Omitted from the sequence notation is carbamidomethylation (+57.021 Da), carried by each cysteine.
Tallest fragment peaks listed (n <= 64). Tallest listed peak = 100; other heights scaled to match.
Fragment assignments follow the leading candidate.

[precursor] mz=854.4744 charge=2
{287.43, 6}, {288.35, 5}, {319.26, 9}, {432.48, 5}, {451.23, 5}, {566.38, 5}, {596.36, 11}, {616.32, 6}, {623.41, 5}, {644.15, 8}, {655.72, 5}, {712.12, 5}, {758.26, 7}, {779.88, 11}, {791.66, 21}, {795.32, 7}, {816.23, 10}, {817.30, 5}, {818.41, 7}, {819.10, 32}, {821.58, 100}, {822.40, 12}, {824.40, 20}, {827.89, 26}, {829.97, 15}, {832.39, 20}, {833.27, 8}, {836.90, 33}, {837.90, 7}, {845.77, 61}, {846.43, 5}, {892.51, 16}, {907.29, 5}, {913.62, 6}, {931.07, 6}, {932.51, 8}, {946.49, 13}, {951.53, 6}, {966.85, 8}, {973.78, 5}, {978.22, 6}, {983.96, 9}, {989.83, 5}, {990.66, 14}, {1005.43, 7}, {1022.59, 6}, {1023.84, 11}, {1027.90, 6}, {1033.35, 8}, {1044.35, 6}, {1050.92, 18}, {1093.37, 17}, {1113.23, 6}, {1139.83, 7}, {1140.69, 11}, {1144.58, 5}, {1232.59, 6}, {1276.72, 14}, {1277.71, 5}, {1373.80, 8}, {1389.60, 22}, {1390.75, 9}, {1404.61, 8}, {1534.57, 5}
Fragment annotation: y3 (319.26); y7 (795.32); y8 (892.51); y9 (1005.43); y12 (1276.72); y13 (1404.61); b3 (432.48); b5 (616.32); b8 (913.62); b12 (1389.60); a9 (1022.59); prec-H2O++ (845.77); y12 M+1 (1277.71); b12 M+1 (1390.75)
Sequence: RFKPSSLPHPLEGSR
Confidence: 0.90
Also possible: none in contention
Chemical formula: C76H122N24O21; Theoretical neutral mass: 1706.9216 Da; Error: +7.4 ppm; Intensity explained: 23%; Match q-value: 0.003; Protein match: Opioid growth factor receptor (OGFR, Q9NZT2); Protein's organism: Homo sapiens; Observed mass: 1706.934 Da; Order taken from the database: R1-F2, P4-S5, H9-E12, G13-R15

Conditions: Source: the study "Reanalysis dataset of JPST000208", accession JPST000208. The origin of the sample is Homo sapiens. The sample: material: cultured cells; health: colorectal cancer; mixed cell lines: SW480 (non-metastatic) and SW620 (metastatic). Protein digestion was performed with trypsin. MS used: LTQ Orbitrap Velos. Fragments were measured at unit resolution, so match them within 0.5 m/z.